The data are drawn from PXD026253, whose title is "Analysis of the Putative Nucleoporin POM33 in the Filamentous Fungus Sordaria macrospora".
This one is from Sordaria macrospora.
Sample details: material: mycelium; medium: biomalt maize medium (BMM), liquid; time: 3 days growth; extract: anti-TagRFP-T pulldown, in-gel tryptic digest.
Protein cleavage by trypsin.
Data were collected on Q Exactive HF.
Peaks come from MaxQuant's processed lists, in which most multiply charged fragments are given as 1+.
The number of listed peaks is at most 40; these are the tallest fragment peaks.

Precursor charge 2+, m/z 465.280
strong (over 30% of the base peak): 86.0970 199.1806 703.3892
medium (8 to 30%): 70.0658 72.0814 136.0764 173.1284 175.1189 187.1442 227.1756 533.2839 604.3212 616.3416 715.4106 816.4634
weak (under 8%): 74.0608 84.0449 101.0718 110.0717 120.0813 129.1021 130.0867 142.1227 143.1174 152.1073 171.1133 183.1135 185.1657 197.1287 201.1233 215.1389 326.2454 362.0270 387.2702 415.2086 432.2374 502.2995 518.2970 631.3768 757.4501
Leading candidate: LIVATWAR
Estimated probability: 0.99
Mods: none
Theoretical neutral mass: 928.5494 Da
Intensity explained: 63%
From protein: Benzoate 4-monooxygenase bphA (SMACR_03160, A0A8S9A167)
Precursor neutral mass: 928.545 Da
Matched peaks:
* 86.0970 = immonium L/I
* 703.3892 = y6
* 199.1806 = a2
* 72.0814 = immonium V
* 604.3212 = y5
* 227.1756 = b2
* 175.1189 = y1
* 533.2839 = y4
* 171.1133 = internal VA
* 143.1174 = internal VA-28
* 432.2374 = y3
* 74.0608 = immonium T
* 326.2454 = b3
* 415.2086 = y3-17